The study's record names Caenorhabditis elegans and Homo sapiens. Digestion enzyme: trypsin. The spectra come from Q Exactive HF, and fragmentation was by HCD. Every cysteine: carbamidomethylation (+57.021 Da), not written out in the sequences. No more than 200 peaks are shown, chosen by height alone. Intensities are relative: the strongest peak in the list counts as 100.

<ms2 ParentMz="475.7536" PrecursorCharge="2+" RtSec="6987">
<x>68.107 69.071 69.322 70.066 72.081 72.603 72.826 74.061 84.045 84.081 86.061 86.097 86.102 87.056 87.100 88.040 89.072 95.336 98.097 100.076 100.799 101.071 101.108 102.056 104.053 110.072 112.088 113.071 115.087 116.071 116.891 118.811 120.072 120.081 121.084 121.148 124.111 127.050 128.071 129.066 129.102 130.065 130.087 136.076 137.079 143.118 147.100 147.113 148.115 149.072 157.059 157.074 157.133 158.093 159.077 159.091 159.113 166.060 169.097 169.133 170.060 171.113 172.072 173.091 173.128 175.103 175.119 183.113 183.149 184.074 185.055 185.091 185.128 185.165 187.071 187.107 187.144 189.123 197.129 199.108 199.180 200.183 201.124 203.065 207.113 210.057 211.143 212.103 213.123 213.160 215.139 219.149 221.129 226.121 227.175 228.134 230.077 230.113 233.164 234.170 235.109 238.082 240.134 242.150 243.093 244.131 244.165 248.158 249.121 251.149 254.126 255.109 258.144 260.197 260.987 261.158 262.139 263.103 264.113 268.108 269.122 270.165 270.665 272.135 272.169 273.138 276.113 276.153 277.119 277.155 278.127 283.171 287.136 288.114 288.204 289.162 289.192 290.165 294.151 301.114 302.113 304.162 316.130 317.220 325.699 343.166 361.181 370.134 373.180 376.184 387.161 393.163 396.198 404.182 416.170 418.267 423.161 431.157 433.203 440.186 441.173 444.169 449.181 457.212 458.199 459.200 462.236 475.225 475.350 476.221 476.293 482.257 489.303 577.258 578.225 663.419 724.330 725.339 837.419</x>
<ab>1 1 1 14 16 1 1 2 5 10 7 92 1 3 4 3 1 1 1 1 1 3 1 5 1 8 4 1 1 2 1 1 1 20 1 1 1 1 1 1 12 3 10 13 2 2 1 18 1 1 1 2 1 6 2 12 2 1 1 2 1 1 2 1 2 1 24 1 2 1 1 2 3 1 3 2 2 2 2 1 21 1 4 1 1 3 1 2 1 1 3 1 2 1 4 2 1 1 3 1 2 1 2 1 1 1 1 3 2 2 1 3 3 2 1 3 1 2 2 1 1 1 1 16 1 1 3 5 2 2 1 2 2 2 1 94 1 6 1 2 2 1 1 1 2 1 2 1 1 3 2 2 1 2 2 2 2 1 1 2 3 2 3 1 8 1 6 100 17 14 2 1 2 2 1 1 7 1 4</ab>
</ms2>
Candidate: ILFDWEK
Match confidence: 99%
Other candidates: none close
Chemical formula: C47H67N9O12
Theoretical neutral mass: 949.4909 Da
Precursor mass error: +1.8 ppm
Matched intensity: 32%
Cleavages seen: 6 of 6
Order taken from the database: none
Annotated peaks:
ion	m/z
L/I immonium	86.097
a2	199.180
F immonium	120.081
y1	147.113
y1-H2O	129.102
W immonium	159.091
y1-NH3	130.087
K-NH3 immonium	84.081
y5	724.330
y3	462.236
E immonium	102.056
y2	276.153
E-H2O immonium	84.045
b2	227.175
L/I immonium iso1	87.100
y6	837.419
y2-H2O	258.144
int. LFD	376.184
D immonium	88.040
int. FDW	449.181
y4	577.258
y2 iso1	277.155
int. FDWE	578.225
F immonium iso1	121.084
y5 iso1	725.339
int. DWE	431.157
a2 iso1	200.183
K immonium	101.108
y1 iso1	148.115